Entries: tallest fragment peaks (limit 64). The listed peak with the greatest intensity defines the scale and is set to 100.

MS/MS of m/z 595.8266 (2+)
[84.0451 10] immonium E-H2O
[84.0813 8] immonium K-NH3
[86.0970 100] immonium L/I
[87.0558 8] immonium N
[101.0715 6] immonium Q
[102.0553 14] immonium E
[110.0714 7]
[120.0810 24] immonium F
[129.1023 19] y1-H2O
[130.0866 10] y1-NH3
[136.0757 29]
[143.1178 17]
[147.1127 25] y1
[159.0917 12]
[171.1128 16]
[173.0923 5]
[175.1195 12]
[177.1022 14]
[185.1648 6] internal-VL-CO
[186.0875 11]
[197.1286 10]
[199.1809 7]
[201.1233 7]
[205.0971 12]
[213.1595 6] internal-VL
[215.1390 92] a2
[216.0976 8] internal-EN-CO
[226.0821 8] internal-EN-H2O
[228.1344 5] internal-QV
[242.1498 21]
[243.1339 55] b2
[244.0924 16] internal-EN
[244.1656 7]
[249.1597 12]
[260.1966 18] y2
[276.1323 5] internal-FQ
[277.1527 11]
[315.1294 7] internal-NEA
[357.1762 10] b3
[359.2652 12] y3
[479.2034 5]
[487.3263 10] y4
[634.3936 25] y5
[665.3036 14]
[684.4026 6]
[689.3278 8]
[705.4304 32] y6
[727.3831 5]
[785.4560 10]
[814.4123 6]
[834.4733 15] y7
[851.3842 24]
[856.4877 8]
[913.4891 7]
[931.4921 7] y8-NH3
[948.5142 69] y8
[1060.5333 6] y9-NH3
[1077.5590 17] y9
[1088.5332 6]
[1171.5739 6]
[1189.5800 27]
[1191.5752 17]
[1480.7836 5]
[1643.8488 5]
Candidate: LENEAFQVLK 99%
Modified residues: none
Elemental formula: C54H87N13O17
Monoisotopic mass: 1189.6343 Da
Error: +3.7 ppm
Backbone bonds with an ion: 9 of 9
Species: Arabidopsis thaliana
Stretches of unproven order: none

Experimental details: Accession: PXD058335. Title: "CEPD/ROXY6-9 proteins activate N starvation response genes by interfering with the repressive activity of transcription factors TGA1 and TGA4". Organism(s): Arabidopsis thaliana. Recorded for this sample: strain: Col-0; material: root; treatment: biotin 150 µM, 1 h; extract: streptavidin pull-down of biotinylated proteins. Digestion of the proteins employed trypsin. Spectra were acquired on Q Exactive HF. Note that fragments of known charge are reported as if singly charged.